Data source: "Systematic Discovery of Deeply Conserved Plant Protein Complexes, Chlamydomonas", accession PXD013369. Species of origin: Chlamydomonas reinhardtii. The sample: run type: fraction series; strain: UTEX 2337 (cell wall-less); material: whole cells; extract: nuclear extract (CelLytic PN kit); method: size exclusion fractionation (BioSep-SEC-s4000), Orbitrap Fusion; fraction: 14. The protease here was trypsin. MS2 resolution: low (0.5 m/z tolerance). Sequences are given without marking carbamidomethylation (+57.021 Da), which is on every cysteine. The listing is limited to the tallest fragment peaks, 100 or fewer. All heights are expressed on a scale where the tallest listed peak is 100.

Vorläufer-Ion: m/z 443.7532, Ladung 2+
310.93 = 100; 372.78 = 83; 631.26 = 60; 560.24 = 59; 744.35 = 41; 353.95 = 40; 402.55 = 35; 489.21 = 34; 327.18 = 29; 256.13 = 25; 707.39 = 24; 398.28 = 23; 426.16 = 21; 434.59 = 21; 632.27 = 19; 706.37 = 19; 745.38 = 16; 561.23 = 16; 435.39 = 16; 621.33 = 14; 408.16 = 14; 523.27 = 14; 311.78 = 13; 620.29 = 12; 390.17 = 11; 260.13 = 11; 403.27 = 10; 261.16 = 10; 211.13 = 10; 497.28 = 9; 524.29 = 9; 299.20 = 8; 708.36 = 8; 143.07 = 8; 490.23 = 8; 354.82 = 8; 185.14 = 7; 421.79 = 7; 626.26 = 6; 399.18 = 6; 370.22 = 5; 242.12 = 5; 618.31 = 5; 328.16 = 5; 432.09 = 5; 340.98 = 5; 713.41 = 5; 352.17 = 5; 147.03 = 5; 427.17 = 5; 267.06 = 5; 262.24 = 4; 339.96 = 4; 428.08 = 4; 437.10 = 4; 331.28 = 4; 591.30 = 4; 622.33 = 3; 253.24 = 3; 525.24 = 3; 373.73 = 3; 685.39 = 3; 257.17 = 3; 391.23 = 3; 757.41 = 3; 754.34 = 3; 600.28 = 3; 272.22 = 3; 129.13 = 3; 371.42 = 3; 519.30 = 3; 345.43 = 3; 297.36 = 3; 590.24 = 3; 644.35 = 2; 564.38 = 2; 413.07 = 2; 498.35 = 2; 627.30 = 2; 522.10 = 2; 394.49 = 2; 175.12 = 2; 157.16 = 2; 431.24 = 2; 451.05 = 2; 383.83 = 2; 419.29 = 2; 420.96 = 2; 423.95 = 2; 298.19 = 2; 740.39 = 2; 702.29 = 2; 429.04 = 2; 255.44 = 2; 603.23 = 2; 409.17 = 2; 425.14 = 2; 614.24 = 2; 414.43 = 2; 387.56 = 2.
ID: AALAAVEGGK - very strong, 99%
Modified residues: none
Calculated mass: 885.4920 Da
Bonds covered: 8 of 9
From protein: Uncharacterized protein (CHLRE_09g405200v5, A8J810)
Location: 260-269
Species: Chlamydomonas reinhardtii
Measured neutral mass: 885.492 Da
Annotated peaks:
147.03  y1
261.16  y3
390.17  y4
489.21  y5
560.24  y6
631.26  y7
744.35  y8
372.78  y8^2+
408.16  y9^2+
143.07  b2
256.13  b3
327.18  b4
398.28  b5
497.28  b6
626.26  b7
740.39  b9
614.24  y7-17
299.20  a4
434.59  p-18^2+
391.23  y4 isotope
399.18  b5 isotope
490.23  y5 isotope
498.35  b6 isotope
561.23  y6 isotope
627.30  b7 isotope
632.27  y7 isotope
745.38  y8 isotope